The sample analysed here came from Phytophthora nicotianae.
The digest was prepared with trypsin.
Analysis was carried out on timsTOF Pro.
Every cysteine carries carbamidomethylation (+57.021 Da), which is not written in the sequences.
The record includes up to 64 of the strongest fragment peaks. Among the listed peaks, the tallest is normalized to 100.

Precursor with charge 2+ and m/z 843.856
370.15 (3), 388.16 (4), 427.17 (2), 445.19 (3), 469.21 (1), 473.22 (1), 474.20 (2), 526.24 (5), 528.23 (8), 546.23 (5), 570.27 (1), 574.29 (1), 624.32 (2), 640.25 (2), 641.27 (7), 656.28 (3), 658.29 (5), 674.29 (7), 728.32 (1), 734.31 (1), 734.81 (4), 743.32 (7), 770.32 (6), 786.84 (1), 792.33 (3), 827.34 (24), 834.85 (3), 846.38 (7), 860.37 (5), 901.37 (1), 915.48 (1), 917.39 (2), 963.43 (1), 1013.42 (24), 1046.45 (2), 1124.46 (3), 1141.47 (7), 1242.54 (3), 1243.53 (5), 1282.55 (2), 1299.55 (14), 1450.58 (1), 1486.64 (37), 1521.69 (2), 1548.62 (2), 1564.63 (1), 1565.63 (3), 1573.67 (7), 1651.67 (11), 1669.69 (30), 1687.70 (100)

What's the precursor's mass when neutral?
1685.697 Da, calculated as (m/z − 1.00728) × 2.

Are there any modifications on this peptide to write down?
None.

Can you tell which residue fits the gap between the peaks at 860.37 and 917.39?
A difference of 57.02 is observed; it matches glycine (G), residue mass 57.02.

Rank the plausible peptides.
1. NSWGTQWGEDGYMR - confident, 99%

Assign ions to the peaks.
526.24  y4
641.27  y5 +D
770.32  y6 +E
827.34  y7 +G
1013.42  y8 +W
1141.47  y9 +Q
1242.54  y10 +T
1299.55  y11 +G
743.32  y12(2+) +W
786.84  y13(2+) +S
388.16  b3 +NSW
445.19  b4 +G
546.23  b5 +T
674.29  b6 +Q
860.37  b7 +W
917.39  b8 +G
1124.46  y9-NH3
734.31  y12-H2O(2+)
734.81  y12-NH3(2+)
370.15  b3-H2O
427.17  b4-H2O
656.28  b6-H2O
834.85  precursor-H2O(2+)
473.22  internal WGTQ